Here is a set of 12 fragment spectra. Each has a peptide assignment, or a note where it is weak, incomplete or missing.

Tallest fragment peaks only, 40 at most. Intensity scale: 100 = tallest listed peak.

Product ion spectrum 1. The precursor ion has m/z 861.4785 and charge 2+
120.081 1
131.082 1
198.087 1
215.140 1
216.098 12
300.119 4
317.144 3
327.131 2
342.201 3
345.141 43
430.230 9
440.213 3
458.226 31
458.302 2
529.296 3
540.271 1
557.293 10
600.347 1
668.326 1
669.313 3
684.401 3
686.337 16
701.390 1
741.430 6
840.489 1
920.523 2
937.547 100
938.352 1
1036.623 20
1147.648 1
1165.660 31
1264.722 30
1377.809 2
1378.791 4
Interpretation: [Carbamidomethyl]-TGEIVEVPVGPELLGR (0.70); alternatively none of these (0.30)
Fragment annotation:
131.082 a(1)
198.087 b(2)-H2O
216.098 b(2)
317.144 a(3)
327.131 b(3)-H2O
342.201 EIV internal
345.141 b(3)
430.230 a(4)
440.213 b(4)-H2O
458.226 b(4)
529.296 a(5)
557.293 b(5)
668.326 b(6)-H2O
684.401 y(6)
686.337 b(6)
741.430 y(7)
840.489 y(8)
920.523 y(9)-NH3
937.547 y(9)
1036.623 y(10)
1147.648 y(11)-H2O
1165.660 y(11)
1264.722 y(12)
1377.809 y(13)

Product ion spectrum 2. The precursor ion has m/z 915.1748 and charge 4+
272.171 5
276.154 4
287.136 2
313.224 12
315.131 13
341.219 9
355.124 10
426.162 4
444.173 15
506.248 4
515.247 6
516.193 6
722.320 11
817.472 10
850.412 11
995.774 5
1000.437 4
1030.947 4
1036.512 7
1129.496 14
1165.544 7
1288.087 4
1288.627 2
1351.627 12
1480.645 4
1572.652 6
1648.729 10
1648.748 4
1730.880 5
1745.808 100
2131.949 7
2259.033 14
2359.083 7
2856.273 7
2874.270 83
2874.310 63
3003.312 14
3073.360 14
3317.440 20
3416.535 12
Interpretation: AGIVN[Deamidated]GAAEPSDSEVKAGEEPPAEGEESVKSETEEK (0.80); alternatively AGIVNGAAEPSDSEVKAGEEPPAEGEESVKSETEEK as its M+1 isotope (0.10)
The extra dalton could be deamidation or an isotope peak.
Fragment annotation (top candidate):
276.154 y(2)
313.224 a(4)
315.131 N[Deamidated]GAA internal
341.219 b(4)
506.248 y(4)
516.193 PSDSE internal
722.320 y(6)
850.412 y(7)
1030.947 y(19) 2+
1036.512 y(9)
1165.544 y(10)
1288.087 y(24) 2+
1351.627 y(12)
1480.645 y(13)
1648.748 y(15)
1745.808 y(16)
2131.949 y(20)
2359.083 y(22)
2856.273 y(27)-H2O
2874.310 y(27)
3003.312 y(28)
3317.440 y(32)
3416.535 y(33)

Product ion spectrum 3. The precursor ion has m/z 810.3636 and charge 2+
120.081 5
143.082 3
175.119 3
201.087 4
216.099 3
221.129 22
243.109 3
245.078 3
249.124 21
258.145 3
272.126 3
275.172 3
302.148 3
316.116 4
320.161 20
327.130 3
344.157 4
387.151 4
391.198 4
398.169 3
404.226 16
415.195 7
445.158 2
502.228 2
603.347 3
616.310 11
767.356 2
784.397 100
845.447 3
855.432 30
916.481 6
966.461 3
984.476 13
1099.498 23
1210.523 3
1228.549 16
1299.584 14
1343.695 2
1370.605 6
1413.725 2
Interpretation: TFAAEDEAPAPDASAR as its M+1 isotope (0.90)
Chemical formula: C68H103N19O27
Cleavages seen: 10 of 15
Fragment annotation:
120.081 Imm-F
143.082 AA internal
175.119 y(1)
201.087 AE internal
221.129 a(2)
245.078 ED internal
249.124 b(2)
272.126 AAE internal
302.148 b(3)-H2O
316.116 AED internal
320.161 b(3)
387.151 AAED internal
391.198 b(4)
404.226 y(4)
445.158 AEDE internal
502.228 b(5)-H2O
616.310 y(6)
784.397 y(8)
855.432 y(9)
966.461 y(10)-H2O
984.476 y(10)
1099.498 y(11)
1228.549 y(12)
1299.584 y(13)

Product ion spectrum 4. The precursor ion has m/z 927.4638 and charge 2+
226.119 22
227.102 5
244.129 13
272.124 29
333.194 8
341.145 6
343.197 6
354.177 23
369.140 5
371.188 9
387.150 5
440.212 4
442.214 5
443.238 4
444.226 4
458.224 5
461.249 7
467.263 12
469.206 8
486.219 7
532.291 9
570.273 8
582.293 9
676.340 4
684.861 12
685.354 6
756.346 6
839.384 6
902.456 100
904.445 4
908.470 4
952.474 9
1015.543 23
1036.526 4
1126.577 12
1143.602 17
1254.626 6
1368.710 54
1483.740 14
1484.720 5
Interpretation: N[Deamidated]GVVDPQQLPC[Carbamidomethyl]LAQWK (0.95)
Chemical formula: C82H128N22O25S
Cleavages seen: 9 of 15
Fragment annotation:
226.119 PQ internal
244.129 a(3)
272.124 b(3)
333.194 y(2)
341.145 DPQ internal
343.197 a(4)
354.177 PQQ internal
371.188 b(4)
440.212 VDPQ internal
442.214 PC[Carbamidomethyl]LA internal
443.238 y(3)-H2O
444.226 y(3)-NH3
458.224 a(5)
461.249 y(3)
467.263 PQQL internal
469.206 DPQQ internal
486.219 b(5)
532.291 y(4)
570.273 PC[Carbamidomethyl]LAQ internal
676.340 y(11)-NH3 2+
684.861 y(11) 2+
756.346 PC[Carbamidomethyl]LAQW internal
839.384 b(8)
902.456 y(7)
952.474 b(9)
1015.543 y(8)
1126.577 y(9)-NH3
1143.602 y(9)
1254.626 y(10)-NH3
1368.710 y(11)
1483.740 y(12)

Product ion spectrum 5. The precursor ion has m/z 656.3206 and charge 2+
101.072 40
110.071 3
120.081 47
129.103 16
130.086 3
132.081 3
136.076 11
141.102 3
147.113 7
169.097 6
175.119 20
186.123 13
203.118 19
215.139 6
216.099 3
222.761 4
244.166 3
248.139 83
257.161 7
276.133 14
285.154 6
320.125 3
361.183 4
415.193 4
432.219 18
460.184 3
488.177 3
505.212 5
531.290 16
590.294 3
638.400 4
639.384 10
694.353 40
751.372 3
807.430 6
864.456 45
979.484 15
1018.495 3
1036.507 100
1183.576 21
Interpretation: [Carbamidomethyl]-AFGDGLYVAGER (0.80); alternatively none of these (0.20)
Fragment annotation:
101.072 a(1)
120.081 Imm-F
136.076 Imm-Y
175.119 y(1)
248.139 a(2)
276.133 b(2)
320.125 FGD internal
361.183 y(3)
415.193 y(4)-NH3
432.219 y(4)
531.290 y(5)
694.353 y(6)
807.430 y(7)
864.456 y(8)
979.484 y(9)
1018.495 y(10)-H2O
1036.507 y(10)
1183.576 y(11)

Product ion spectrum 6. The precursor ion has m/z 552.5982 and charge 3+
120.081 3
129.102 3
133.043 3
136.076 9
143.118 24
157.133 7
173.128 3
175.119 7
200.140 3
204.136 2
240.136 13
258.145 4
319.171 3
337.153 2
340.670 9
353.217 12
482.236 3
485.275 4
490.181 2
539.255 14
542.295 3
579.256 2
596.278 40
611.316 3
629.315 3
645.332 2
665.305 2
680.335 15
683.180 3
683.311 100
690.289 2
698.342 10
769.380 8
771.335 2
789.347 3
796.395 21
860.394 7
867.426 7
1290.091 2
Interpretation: [Carbamidomethyl]-ISIGGGSC[Carbamidomethyl]AISGGYGSR (0.75); alternatively none of these (0.25)
Fragment annotation:
133.043 Imm-C(cam)
136.076 Imm-Y
143.118 a(1)
175.119 y(1)
240.136 b(2)-H2O
258.145 b(2)
319.171 y(3)
353.217 b(3)-H2O
482.236 y(4)
485.275 b(5)
539.255 y(5)
542.295 b(6)
579.256 y(6)-NH3
596.278 y(6)
611.316 b(7)-H2O
629.315 b(7)
665.305 y(7)-H2O
683.311 y(7)
771.335 b(8)-H2O
789.347 b(8)
796.395 y(8)
860.394 b(9)
867.426 y(9)

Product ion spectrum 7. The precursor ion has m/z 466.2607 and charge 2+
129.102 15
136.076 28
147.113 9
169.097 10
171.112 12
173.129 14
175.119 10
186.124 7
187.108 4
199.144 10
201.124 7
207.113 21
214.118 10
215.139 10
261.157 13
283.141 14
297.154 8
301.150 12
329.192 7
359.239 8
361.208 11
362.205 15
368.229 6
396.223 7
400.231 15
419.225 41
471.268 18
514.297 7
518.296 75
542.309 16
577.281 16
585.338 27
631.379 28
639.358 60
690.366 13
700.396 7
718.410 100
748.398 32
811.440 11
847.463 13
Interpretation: GGVSIVGTGGK (0.90)
Chemical formula: C39H70N12O14
Cleavages seen: 7 of 10
Fragment annotation:
129.102 y(1)-H2O
147.113 y(1)
173.129 SI-CO internal
186.124 a(3)
187.108 y(2)-NH3
201.124 SI internal
214.118 b(3)
261.157 y(3)
283.141 b(4)-H2O
301.150 b(4)
362.205 y(4)
396.223 b(5)-H2O
400.231 y(9)-H2O 2+
419.225 y(5)
518.296 y(6)
631.379 y(7)
700.396 y(8)-H2O
718.410 y(8)

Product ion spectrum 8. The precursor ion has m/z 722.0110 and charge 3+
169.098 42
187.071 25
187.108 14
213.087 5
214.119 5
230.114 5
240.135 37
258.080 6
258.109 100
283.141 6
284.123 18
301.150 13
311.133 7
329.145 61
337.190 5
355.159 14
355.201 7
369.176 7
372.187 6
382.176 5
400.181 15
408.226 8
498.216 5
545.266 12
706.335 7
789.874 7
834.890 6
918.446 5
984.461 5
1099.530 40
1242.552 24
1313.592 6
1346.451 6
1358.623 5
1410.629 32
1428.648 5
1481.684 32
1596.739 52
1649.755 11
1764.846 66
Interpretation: ADAAAPAPAAEEPKAEEPAPAAP plus a sodium ion in place of a proton (+21.982 Da), site not determined (0.40); alternatively none of these (0.60)
Fragment annotation:
169.098 y(2)-H2O
187.071 b(2)
187.108 y(2)
214.119 AAA internal
230.114 a(3)
240.135 y(3)-H2O
258.109 b(3)
301.150 a(4)
311.133 b(4)-H2O
329.145 b(4)
355.201 y(4)
369.176 PAAE internal
372.187 a(5)
382.176 b(5)-H2O
400.181 b(5)
408.226 PAPAA internal
498.216 PAAEE internal
706.335 y(14)-NH3 2+
789.874 y(16)-H2O 2+
918.446 y(19) 2+
984.461 y(10)-H2O
1099.530 y(11)
1410.629 y(14)-H2O
1428.648 y(14)
1481.684 y(15)-H2O
1596.739 y(16)
1649.755 y(17)-H2O
1764.846 y(18)

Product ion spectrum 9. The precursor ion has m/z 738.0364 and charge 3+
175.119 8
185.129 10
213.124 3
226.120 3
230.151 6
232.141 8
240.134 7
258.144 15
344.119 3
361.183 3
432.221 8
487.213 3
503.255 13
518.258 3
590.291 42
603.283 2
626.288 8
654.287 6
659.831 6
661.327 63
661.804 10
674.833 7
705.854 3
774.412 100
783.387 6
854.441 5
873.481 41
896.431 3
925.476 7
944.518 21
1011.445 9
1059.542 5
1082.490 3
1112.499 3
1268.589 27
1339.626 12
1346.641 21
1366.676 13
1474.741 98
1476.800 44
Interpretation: [Carbamidomethyl]-VTDNKPAAANNDAVLASAAEGR (0.70); alternatively none of these (0.30)
Fragment annotation:
175.119 y(1)
185.129 LA internal
230.151 a(2)
232.141 y(2)
240.134 b(2)-H2O
258.144 b(2)
344.119 NND internal
361.183 y(3)
432.221 y(4)
487.213 b(4)
503.255 y(5)
590.291 y(6)
626.288 b(12)-NH3 2+
661.327 y(7)
661.804 b(13)-NH3 2+
774.412 y(8)
854.441 b(8)
873.481 y(9)
925.476 b(9)
944.518 y(10)
1059.542 y(11)
1268.589 b(12)
1339.626 b(13)

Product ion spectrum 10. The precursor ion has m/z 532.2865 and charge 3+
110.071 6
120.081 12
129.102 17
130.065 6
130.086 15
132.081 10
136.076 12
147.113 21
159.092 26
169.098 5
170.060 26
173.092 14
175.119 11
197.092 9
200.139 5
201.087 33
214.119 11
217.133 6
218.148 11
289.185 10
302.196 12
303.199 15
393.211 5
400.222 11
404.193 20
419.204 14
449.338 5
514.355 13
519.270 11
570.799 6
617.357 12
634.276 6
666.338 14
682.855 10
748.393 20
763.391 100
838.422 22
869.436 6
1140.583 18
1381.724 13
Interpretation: VNQIGTLTESIQAAK plus a sodium ion in place of a proton (+21.982 Da), site not determined (0.90)
Fragment annotation:
129.102 y(1)-H2O
130.086 y(1)-NH3
147.113 y(1)
197.092 b(2)-NH3
200.139 y(2)-H2O
214.119 b(2)
218.148 y(2)
289.185 y(3)
400.222 y(4)-NH3
570.799 y(11) 2+
617.357 y(6)
682.855 y(13)-NH3 2+
748.393 y(14) 2+
869.436 y(8)
1140.583 y(11)
1381.724 y(13)

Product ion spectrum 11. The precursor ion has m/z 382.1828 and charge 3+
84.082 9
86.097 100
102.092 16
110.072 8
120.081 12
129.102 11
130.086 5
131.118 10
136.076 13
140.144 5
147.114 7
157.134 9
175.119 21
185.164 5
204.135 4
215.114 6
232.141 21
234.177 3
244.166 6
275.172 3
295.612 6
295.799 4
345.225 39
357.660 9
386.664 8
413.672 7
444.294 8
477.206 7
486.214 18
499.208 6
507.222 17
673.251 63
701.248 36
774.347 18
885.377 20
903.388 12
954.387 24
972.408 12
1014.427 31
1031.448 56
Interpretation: LQEYEVIGR + a calcium ion in place of two protons (+37.947 Da) (site open) (0.90)
Fragment annotation:
86.097 Imm-L/I
136.076 Imm-Y
175.119 y(1)
215.114 y(2)-NH3
232.141 y(2)
345.225 y(3)
444.294 y(4)
507.222 y(8)-H2O 2+
673.251 a(5)
701.248 b(5)
774.347 y(6)
885.377 y(7)-H2O
903.388 y(7)
1014.427 y(8)-NH3
1031.448 y(8)

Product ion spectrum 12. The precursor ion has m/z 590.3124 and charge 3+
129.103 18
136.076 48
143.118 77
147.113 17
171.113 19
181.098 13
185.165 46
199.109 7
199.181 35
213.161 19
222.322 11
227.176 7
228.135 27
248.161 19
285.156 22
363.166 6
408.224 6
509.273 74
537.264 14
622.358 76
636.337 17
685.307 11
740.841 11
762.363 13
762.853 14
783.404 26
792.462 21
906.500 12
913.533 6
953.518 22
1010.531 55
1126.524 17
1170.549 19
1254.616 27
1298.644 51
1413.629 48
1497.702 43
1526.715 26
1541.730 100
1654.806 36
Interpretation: LVSEPTYAN[Deamidated]GLIGGFTK as its M+1 isotope (0.80); alternatively LVSEPTYANGLIGGFTK as its M+2 isotope (0.10)
The extra dalton could be deamidation or an isotope peak.
Fragment annotation (top candidate):
129.103 y(1)-H2O
136.076 Imm-Y
147.113 y(1)
185.165 a(2)
213.161 b(2)
228.135 IGG internal
248.161 y(2)
363.166 GGFT internal
509.273 y(5)
622.358 y(6)
792.462 y(8)

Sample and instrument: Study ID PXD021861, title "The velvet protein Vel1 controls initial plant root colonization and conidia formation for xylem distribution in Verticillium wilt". The specimen is from Verticillium dahliae JR2. Proteins were cut into peptides with trypsin. Instrument: Q Exactive HF. The peak lists were processed by MaxQuant, which moves fragments of known charge to their 1+ m/z.